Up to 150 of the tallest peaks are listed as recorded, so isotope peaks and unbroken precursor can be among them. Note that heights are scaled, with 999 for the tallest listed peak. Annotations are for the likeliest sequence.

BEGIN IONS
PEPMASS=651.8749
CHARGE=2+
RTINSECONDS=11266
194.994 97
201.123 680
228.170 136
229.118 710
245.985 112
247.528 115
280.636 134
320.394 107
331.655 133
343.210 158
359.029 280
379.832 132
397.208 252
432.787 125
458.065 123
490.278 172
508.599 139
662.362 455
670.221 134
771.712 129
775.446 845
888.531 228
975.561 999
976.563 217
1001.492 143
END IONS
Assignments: a2 = 201.123, b2 = 229.118, y3 = 343.210, b4-H2O = 397.208, y4 = 490.278, y6 = 662.362, y7 = 775.446, y8 = 888.531, y9 = 975.561, y9 iso1 = 976.563
Rank 1: DLVSILTAFAPR (0.99)
Elemental formula: C60H99N15O17
Precursor error: +0.7 ppm
Explained intensity: 70%
Cleavages seen: 7 of 11
Observed mass: 1301.735 Da
Order not shown by the fragments: D1-L2, T7-A8, A10-R12

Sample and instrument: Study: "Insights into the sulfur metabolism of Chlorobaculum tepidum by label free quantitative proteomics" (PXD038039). Species sampled: Chlorobaculum tepidum TLS. Conditions of this sample: material: whole cell lysate; time: 40 hours post incubation. The digest was prepared with trypsin. Fragment ions were generated by HCD.